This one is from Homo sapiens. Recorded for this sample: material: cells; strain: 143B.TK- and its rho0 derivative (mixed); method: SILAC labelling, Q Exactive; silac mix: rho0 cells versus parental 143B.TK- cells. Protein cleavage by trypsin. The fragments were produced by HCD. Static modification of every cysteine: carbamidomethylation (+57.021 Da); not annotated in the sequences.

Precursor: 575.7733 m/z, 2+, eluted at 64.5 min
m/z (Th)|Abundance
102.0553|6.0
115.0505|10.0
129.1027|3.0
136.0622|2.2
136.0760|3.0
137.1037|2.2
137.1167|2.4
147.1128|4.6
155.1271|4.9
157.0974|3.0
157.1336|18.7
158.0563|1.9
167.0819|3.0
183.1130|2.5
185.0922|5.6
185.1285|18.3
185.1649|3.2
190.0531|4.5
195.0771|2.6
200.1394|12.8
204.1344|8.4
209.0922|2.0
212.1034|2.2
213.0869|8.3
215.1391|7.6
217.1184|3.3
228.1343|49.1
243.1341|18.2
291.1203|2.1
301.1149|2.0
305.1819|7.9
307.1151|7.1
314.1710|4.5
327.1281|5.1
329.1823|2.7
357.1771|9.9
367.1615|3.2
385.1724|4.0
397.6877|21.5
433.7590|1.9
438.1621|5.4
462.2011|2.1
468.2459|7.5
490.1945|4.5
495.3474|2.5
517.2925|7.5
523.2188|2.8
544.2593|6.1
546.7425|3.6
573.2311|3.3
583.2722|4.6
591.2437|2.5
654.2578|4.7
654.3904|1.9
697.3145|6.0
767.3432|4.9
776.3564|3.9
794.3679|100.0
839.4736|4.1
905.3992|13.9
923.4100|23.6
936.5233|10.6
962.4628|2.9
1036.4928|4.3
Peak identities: 102.0553 is immonium E; 115.0505 is b1; 129.1027 is y1-H2O; 136.0760 is immonium Y; 147.1128 is y1; 200.1394 is a2; 204.1344 is y2; 212.1034 is int PN; 215.1391 is int IE-CO; 228.1343 is b2; 243.1341 is int IE; 305.1819 is y3; 327.1281 is int PND; 329.1823 is a3; 357.1771 is b3; 397.6877 is y7^2; 468.2459 is y4; 490.1945 is int PNDY; 583.2722 is y5; 591.2437 is int PNDYT; 697.3145 is y6; 776.3564 is y7-H2O; 794.3679 is y7; 905.3992 is y8-H2O; 923.4100 is y8; 1036.4928 is y9
Best candidate: (carb)-AIEPNDYTGK (firm)
PTMs: carbamylation on the N-terminus
Molecular formula: C49H75N13O19
Calculated mass: 1149.5302 Da
Organism: Homo sapiens
Order not shown by the fragments: none